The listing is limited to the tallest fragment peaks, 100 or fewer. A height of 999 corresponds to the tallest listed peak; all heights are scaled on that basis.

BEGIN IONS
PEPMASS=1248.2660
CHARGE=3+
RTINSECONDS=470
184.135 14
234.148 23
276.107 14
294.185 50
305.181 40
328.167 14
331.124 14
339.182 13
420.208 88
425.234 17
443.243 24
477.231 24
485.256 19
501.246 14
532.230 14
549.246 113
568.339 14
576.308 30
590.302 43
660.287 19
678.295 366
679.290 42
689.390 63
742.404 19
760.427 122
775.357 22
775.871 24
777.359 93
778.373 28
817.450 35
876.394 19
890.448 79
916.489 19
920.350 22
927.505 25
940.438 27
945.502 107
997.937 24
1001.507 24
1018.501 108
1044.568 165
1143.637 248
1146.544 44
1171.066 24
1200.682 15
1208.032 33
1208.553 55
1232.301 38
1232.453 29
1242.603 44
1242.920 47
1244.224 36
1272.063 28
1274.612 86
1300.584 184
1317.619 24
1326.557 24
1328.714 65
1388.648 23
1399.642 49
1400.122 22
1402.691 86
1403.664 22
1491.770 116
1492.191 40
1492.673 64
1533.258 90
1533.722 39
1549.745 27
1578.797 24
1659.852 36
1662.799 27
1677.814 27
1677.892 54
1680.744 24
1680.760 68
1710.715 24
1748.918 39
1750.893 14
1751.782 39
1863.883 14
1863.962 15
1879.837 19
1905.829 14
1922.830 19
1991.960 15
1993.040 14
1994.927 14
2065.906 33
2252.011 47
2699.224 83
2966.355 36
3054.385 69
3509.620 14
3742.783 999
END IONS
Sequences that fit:
#1 IVTEFVAGQVVGQYSVADQAM[Oxidation]MQQQQLVEEDASK (leaning)
#2 IVTEFVAGQVVGQYSVADQAMM[Oxidation]QQQQLVEEDASK (doubtful)
Neutral mass: 3741.776 Da
Assigned peaks for the first candidate: 234.148 [y2], 305.181 [y3], 420.208 [y4], 549.246 [y5], 678.295 [y6], 777.359 [y7], 890.448 [y8], 1018.501 [y9], 1146.544 [y10], 1274.612 [y11], 1402.691 [y12], 1533.722 [y13], 1680.760 [y14], 1751.782 [y15], 876.394 [y15(2+)], 1879.837 [y16], 940.438 [y16(2+)], 997.937 [y17(2+)], 2065.906 [y18], 2252.011 [y20], 1208.032 [y21(2+)], 1272.063 [y22(2+)], 1300.584 [y23(2+)], 2699.224 [y24], 1399.642 [y25(2+)], 1492.191 [y27(2+)], 3054.385 [y28], 443.243 [b4], 689.390 [b6], 760.427 [b7], 817.450 [b8], 945.502 [b9], 1044.568 [b10], 1143.637 [b11], 1200.682 [b12], 1328.714 [b13], 1491.770 [b14], 1578.797 [b15], 1677.892 [b16], 1748.918 [b17], 1863.962 [b18], 3509.620 [b32], 532.230 [y5-NH3], 660.287 [y6-H2O], 501.246 [y9-NH3(2+)], 2966.355 [y27-NH3], 425.234 [b4-H2O], 742.404 [b7-H2O], 927.505 [b9-H2O], 1659.852 [b16-H2O], 1242.603 [precursor-NH3(3+)], 3742.783 [precursor], 477.231 [internal-VTEF]

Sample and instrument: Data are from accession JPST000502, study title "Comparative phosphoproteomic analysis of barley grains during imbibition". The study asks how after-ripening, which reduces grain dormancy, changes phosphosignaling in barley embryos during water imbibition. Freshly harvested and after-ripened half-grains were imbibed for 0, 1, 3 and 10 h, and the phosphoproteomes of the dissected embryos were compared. Sample conditions: organism: Hordeum vulgare; strain: Golden Promise; material: embryo; extract: phosphopeptide enrichment (HAMMOC, titania). Proteins were proteolysed with trypsin. Data acquired on TripleTOF 5600.